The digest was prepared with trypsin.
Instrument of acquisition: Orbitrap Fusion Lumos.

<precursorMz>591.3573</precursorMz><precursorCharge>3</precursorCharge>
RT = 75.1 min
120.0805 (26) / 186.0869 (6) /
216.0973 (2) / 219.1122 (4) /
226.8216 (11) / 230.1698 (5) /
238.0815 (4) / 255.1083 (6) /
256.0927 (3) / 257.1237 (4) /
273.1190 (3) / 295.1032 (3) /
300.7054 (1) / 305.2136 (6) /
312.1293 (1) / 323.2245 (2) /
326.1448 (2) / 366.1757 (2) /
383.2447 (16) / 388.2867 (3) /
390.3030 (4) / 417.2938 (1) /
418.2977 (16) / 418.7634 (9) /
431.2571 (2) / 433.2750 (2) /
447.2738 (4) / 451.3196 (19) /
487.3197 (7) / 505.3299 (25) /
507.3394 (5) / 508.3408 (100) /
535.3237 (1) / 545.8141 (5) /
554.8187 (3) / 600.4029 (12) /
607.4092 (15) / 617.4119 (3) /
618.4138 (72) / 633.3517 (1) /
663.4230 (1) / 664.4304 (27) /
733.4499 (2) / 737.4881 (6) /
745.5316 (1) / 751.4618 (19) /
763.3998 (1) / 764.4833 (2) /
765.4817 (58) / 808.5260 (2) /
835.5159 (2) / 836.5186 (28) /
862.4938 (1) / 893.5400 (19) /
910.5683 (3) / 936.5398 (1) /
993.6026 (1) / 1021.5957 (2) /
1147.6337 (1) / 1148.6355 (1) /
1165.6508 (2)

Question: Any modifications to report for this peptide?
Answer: Yes, as follows: a TMTpro tag on the N-terminus and a TMTpro tag on K12.

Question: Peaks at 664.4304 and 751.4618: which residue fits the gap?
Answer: The step is 87.0314; serine (S) has residue mass 87.0320 and matches it.

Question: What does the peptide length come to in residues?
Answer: 12 amino acid residues.

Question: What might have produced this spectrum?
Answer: (+304.21)-ISIFAGQSGVGK(+304.21)
ID confidence: 0.99

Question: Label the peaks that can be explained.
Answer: 120.0805 = imm. F, 186.0869 = internal GQ, 216.0973 = internal QS, 219.1122 = internal FA, 255.1083 = internal GQS-H2O, 257.1237 = internal AGQ, 273.1190 = internal GQS, 305.2136 = cleaved tag, 390.3030 = a1, 418.2977 = b1, 431.2571 = y6-H2O++, 451.3196 = y1, 487.3197 = b2-H2O, 505.3299 = b2, 508.3408 = y2, 600.4029 = b3-H2O, 607.4092 = y3, 618.4138 = b3, 664.4304 = y4, 733.4499 = y5-H2O, 737.4881 = a4, 751.4618 = y5, 765.4817 = b4, 808.5260 = a5, 836.5186 = b5, 862.4938 = y6-NH3, 893.5400 = b6, 936.5398 = y7, 993.6026 = a7, 1021.5957 = b7, 1147.6337 = b9-H2O, 1148.6355 = b9-NH3, 1165.6508 = b9

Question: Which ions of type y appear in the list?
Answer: y1, y2, y3, y4, y5 and y7.

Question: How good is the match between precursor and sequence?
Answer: Theoretical m/z 591.3569; mass error +0.7 ppm.

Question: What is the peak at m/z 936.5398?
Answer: m/z 936.5398 is identified as y7, representing the last 7 residues (GQSGVGK), charge 1+.

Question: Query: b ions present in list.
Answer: b1, b2, b3, b4, b5, b6, b7 and b9.